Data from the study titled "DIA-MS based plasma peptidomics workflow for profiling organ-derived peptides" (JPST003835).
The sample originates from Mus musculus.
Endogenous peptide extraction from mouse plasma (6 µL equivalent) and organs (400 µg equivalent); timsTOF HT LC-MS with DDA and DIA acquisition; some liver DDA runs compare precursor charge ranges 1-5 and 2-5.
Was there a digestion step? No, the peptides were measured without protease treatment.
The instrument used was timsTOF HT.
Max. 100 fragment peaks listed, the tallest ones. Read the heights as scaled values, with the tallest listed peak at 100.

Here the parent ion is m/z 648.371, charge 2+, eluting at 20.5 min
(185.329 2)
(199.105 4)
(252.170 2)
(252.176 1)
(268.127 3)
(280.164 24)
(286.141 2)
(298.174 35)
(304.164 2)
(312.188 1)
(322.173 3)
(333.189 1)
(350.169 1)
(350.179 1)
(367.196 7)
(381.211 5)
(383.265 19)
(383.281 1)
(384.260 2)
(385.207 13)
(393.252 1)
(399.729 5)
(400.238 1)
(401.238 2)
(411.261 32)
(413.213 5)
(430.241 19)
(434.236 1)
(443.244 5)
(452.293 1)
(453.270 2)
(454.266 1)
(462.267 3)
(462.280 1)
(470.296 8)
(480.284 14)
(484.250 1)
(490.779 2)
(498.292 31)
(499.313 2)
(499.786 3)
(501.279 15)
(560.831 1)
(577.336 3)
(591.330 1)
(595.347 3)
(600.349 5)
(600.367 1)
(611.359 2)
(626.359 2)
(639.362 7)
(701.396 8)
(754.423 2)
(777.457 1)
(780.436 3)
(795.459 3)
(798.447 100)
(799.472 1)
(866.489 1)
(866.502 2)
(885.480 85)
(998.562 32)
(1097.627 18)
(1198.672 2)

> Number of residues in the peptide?
13 residues in total.

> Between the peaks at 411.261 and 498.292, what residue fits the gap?
A residue mass of 87.032, that of serine (S), matches the observed gap of 87.031.

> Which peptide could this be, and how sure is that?
PTVISPTVAPRTG
Confidence: confident

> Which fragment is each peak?
199.105 is b2, 280.164 is b3-H2O, 286.141 is internal SPT, 298.174 is b3, 333.189 is y3, 383.265 is a4, 385.207 is internal SPTV, 393.252 is b4-H2O, 399.729 is y8(2+), 401.238 is internal TVIS, 411.261 is b4, 413.213 is y4-NH3, 430.241 is y4, 434.236 is y9-H2O(2+), 443.244 is y9(2+), 470.296 is a5, 480.284 is b5-H2O, 484.250 is y5-NH3, 490.779 is y10-H2O(2+), 498.292 is b5, 499.786 is y10(2+), 501.279 is y5, 577.336 is b6-H2O, 591.330 is y12-NH3(2+), 595.347 is b6, 600.349 is y6, 639.362 is prec-H2O(2+), 701.396 is y7, 777.457 is b8-H2O, 780.436 is y8-H2O, 795.459 is b8, 798.447 is y8, 866.502 is b9, 885.480 is y9, 998.562 is y10, 1097.627 is y11, 1198.672 is y12

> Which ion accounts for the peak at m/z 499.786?
At m/z 499.786: y10(2+), corresponding to the last 10 residues (ISPTVAPRTG), charge 2+.